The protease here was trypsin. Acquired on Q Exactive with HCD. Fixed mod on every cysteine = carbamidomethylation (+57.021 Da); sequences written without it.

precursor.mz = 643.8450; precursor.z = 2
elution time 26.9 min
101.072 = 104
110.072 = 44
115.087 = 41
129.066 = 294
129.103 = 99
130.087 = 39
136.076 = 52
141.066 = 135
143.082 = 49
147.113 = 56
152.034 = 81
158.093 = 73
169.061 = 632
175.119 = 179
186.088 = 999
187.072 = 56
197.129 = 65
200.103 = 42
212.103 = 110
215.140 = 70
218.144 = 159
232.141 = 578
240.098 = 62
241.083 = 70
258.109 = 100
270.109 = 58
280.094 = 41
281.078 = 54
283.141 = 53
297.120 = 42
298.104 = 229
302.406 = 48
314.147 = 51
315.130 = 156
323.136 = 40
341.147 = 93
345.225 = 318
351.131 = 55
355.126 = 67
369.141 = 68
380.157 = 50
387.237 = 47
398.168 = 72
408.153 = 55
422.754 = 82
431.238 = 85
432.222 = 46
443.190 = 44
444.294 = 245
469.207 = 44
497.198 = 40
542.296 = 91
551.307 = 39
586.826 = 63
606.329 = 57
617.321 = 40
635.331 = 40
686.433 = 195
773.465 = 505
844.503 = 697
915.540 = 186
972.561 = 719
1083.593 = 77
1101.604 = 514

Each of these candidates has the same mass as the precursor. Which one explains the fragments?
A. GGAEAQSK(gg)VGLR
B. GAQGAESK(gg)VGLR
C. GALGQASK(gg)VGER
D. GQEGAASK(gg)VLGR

Answer: D

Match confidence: 99%
Explained peaks: 101.072 (immonium Q); 115.087 (int. AA-28); 129.066 (int. GA); 143.082 (int. AA); 158.093 (a2); 169.061 (b2-17); 175.119 (y1); 186.088 (b2); 187.072 (int. EG); 200.103 (int. GAA); 232.141 (y2); 240.098 (int. QE-18); 258.109 (int. QE); 297.120 (b3-18); 298.104 (b3-17); 315.130 (b3); 345.225 (y3); 355.126 (b4-17); 387.237 (y6^2); 422.754 (y7^2); 443.190 (b5); 444.294 (y4); 497.198 (b6-17); 542.296 (y10-18^2); 551.307 (y10^2); 606.329 (y11-18^2); 635.331 (precursor-17^2); 686.433 (y5); 773.465 (y6); 844.503 (y7); 915.540 (y8); 972.561 (y9); 1083.593 (y10-18); 1101.604 (y10)